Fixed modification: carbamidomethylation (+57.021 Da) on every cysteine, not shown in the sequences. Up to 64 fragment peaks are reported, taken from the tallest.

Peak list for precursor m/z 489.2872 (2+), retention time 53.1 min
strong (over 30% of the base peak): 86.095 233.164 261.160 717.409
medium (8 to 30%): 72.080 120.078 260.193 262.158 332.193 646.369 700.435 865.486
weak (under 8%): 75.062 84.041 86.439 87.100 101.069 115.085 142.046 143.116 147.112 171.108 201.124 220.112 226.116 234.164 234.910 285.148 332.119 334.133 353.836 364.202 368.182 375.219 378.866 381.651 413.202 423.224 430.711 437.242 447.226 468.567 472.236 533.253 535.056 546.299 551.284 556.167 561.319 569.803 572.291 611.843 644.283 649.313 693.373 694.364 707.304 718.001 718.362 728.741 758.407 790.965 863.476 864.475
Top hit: IFADGTLLK
Confidence: 0.98
Mods: none
Elemental formula: C46H76N10O13
Calculated mass: 976.5593 Da
Mass error: +0.5 ppm
Bond coverage: 6 of 8
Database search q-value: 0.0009
From protein: DUF985 domain-containing protein (L484_003545, W9R6A9)
Measured neutral mass: 976.560 Da
Residues whose order the peaks leave open: G5-L7
Annotated peaks:
immonium L/I 86.095
immonium L/I isotope 87.100
immonium F 120.078
y1 147.112
a2 233.164
y2 260.193
b2 261.160
b3 332.193
b4 447.226
y6 646.369
y7 717.409
b7 718.362
y8 864.475

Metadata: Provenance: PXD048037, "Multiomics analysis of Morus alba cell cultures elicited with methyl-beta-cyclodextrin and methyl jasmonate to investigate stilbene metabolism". The sample was sourced from Morus alba. The sample: material: suspension culture cells; extract: total protein, phenol extraction, tryptic digest; time: 72 h. The digesting enzyme was trypsin. Acquisition details: instrument 6550 iFunnel Q-TOF LC/MS, fragmentation CID.